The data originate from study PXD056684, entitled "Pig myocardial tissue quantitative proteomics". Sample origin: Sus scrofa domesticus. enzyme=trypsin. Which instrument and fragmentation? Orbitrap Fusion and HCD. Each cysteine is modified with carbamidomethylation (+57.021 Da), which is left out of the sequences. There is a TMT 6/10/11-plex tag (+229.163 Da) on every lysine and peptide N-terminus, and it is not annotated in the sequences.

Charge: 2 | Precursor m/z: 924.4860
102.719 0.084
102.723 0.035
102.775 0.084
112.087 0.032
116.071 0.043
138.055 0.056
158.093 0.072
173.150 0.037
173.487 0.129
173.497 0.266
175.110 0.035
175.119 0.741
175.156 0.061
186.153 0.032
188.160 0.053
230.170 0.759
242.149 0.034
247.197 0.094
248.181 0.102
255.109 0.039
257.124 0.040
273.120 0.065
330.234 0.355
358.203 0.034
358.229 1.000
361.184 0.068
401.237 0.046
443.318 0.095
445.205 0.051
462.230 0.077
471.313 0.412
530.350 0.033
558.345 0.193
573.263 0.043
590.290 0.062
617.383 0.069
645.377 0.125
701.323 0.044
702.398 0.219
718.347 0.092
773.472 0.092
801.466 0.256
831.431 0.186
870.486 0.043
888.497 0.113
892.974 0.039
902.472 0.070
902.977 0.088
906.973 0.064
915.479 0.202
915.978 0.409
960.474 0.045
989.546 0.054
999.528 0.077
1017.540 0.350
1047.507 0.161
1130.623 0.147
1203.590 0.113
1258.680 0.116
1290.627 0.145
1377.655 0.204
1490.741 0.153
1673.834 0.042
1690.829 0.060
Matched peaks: 175.119 = y1, 361.184 = y3, 462.230 = y4, 590.290 = y5, 718.347 = y6, 831.431 = y7, 960.474 = y8, 1047.507 = y9, 1203.590 = y11, 1290.627 = y12, 1377.655 = y13, 1490.741 = y14, 358.229 = b1, 471.313 = b2, 558.345 = b3, 645.377 = b4, 702.398 = b5, 801.466 = b6, 888.497 = b7, 1017.540 = b8, 1130.623 = b9, 1258.680 = b10, 158.093 = y1-NH3, 273.120 = y2-NH3, 445.205 = y4-NH3, 573.263 = y5-NH3, 701.323 = y6-NH3, 870.486 = b7-H2O, 999.528 = b8-H2O, 330.234 = a1, 443.318 = a2, 530.350 = a3, 617.383 = a4, 773.472 = a6, 989.546 = a8, 915.479 = prec-H2O 2+, 915.978 = prec-NH3 2+, 242.149 = internal IQ, 257.124 = internal QQ, 112.087 = Imm-R-NH3, 230.170 = whole tag
Putative IDs:
* QLSSGVSEIQQTADR (confident)
Mods: only the fixed ones
Formula: C73[13C]4H131N22[15N]O29
Bonds covered: 13 of 14
Order not fixed by the main ion series: A13-D14